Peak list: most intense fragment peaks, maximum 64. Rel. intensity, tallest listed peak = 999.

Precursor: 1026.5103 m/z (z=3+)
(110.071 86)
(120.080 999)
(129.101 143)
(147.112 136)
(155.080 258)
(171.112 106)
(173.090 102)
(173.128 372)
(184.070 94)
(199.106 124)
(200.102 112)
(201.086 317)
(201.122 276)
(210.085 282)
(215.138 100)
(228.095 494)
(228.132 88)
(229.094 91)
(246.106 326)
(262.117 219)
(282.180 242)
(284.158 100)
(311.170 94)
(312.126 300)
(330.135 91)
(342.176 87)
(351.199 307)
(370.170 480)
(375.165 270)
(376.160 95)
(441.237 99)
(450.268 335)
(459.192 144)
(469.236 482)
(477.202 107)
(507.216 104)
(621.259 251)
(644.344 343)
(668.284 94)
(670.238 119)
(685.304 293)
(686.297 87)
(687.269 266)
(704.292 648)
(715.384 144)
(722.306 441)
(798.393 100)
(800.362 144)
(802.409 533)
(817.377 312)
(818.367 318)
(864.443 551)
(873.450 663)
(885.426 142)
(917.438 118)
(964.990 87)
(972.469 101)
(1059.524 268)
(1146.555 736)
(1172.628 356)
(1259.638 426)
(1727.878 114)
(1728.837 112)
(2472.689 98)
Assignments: 120.08 (Imm-F), 1146.56 (y11), 873.45 (y9), 704.29 (b6-18), 864.44 (y17^2), 802.41 (y8), 228.10 (b2-18), 469.24 (int. PTGNV), 370.17 (int. PTGN), 722.31 (b6), 1259.64 (y12), 173.13 (int. SI-28), 644.34 (y6), 450.27 (y4), 246.11 (b2), 818.37 (b7-17), 817.38 (b7-18), 351.20 (y3), 312.13 (int. NNT-18), 201.12 (int. SI), 375.17 (b3-18), 1059.52 (y10), 621.26 (b5), 262.12 (int. FN), 715.38 (y7), 129.10 (y1-18), 147.11 (y1), 199.11 (int. PT), 917.44 (b8-17), 1727.88 (y17), 477.20 (int. TFNN), 171.11 (int. PT-28), 507.22 (b4), 972.47 (y19^2), 215.14 (int. TI), 376.16 (int. FNN), 330.14 (int. NNT), 110.07 (Imm-H)
Interpretation: (+57.02)-STFNNTIVSITDPTGNVISWASAGHVGFK, 75%
Neutral mass: 3076.509 Da

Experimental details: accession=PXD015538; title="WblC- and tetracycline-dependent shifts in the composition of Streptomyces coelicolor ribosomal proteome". Species sampled: Streptomyces coelicolor A3(2). Sample conditions: strain: A3(2); material: 70S ribosome fraction; genotype: wild type; treatment: untreated. Digested with trypsin. Data were collected with HCD fragmentation on Q Exactive.